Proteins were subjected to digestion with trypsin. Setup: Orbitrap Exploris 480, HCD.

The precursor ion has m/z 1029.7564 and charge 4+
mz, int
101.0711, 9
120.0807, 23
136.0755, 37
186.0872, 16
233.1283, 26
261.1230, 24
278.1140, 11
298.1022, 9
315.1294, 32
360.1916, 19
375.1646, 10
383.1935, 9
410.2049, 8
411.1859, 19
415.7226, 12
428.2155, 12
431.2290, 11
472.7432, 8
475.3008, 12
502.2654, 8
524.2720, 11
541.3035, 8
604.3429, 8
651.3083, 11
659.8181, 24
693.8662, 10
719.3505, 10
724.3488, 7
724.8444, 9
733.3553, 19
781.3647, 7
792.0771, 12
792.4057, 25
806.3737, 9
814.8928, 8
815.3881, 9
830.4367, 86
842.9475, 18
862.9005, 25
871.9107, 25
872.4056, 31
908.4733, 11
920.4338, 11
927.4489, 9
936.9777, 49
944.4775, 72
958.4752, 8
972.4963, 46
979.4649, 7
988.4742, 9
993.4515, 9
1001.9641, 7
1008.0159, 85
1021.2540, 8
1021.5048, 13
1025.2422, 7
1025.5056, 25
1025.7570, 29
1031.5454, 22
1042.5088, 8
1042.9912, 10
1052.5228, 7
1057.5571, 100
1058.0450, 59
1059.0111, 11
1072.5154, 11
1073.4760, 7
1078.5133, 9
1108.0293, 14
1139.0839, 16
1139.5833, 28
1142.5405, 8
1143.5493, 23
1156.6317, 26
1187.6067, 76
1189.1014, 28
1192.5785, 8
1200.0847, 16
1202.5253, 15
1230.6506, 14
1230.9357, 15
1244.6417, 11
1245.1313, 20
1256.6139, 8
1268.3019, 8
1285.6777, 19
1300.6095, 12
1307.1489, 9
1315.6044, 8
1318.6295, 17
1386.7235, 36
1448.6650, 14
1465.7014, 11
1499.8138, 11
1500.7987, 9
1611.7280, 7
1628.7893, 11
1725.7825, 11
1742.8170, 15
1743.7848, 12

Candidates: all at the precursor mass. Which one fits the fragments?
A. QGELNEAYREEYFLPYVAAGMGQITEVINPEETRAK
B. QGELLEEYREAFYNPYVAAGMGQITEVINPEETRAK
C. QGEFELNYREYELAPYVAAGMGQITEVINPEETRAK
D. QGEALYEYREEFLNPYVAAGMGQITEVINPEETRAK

Best fit: B

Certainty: 99%
Peak identities: 101.0711 = a1, 120.0807 = immonium F, 136.0755 = immonium Y, 186.0872 = b2, 233.1283 = int. PY-CO, 261.1230 = int. PY, 278.1140 = int. YN, 298.1022 = b3-NH3, 315.1294 = b3, 360.1916 = int. PYV, 375.1646 = int. YNP, 410.2049 = b4-H2O, 411.1859 = b4-NH3, 415.7226 = y7++, 428.2155 = b4, 431.2290 = int. PYVA, 472.7432 = y8++, 475.3008 = y4, 502.2654 = int. PYVAA, 524.2720 = b5-NH3, 541.3035 = b5, 604.3429 = y5, 651.3083 = b11-NH3++, 659.8181 = b11++, 693.8662 = y12++, 724.3488 = b12-H2O++, 724.8444 = b12-NH3++, 733.3553 = b12++, 781.3647 = b7-H2O, 792.0771 = y22+++, 792.4057 = y22+++ 13C, 806.3737 = b13-NH3++, 814.8928 = b13++, 815.3881 = b13++ 13C, 830.4367 = y7, 842.9475 = y15++, 862.9005 = b14-H2O++, 871.9107 = b14++, 872.4056 = b14++ 13C, 908.4733 = y16++, 920.4338 = b15++, 927.4489 = y8-NH3, 936.9777 = y17++, 944.4775 = y8, 972.4963 = y18++, 993.4515 = b16-NH3++, 1001.9641 = b16++, 1008.0159 = y19++, 1025.2422 = prec-H2O++++, 1025.5056 = prec-NH3++++, 1025.7570 = prec-NH3++++ 13C, 1042.5088 = b17-H2O++, 1042.9912 = b17-NH3++, 1057.5571 = y9, 1078.5133 = b18-NH3++, 1139.0839 = y21++, 1139.5833 = y21++ 13C, 1142.5405 = b20-NH3++, 1156.6317 = y10, 1187.6067 = y22++, 1192.5785 = y31+++, 1244.6417 = y23++, 1285.6777 = y11, 1300.6095 = b11-H2O, 1318.6295 = b11, 1386.7235 = y12, 1448.6650 = b12-NH3, 1465.7014 = b12, 1499.8138 = y13, 1611.7280 = b13-NH3, 1725.7825 = b14-NH3, 1742.8170 = b14